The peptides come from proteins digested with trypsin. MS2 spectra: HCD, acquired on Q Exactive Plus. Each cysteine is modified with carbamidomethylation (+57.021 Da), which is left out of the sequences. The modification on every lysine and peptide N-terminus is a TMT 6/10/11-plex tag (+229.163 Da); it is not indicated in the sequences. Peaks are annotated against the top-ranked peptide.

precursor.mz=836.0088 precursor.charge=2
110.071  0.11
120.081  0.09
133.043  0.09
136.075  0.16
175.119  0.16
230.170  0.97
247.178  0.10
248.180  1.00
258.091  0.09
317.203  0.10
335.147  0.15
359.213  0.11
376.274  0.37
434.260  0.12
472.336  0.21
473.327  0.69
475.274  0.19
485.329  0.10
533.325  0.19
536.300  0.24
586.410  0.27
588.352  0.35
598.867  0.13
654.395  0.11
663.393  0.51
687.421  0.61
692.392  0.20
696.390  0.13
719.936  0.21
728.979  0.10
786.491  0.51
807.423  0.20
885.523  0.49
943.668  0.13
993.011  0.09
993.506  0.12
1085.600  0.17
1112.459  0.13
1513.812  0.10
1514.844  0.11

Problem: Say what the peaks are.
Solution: 376.274 y1 +K | 473.327 y2 +P | 586.410 y3 +I | 885.523 y6 +PSD | 317.203 b1 +S | 475.274 b3 +AS | 588.352 b4 +L | 687.421 b5 +V | 786.491 b6 +V | 1085.600 b9 +PSD | 434.260 y6-H2O++ | 533.325 y8-H2O++ | 230.170 whole tag

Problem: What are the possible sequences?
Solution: SASLVVPSDIPK
Posterior probability: 0.99

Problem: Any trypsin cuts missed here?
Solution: The peptide contains none.

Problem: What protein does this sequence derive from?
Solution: FRY like transcription coactivator (FRYL, A0A8V0Z3Q1), residues 2340 to 2351.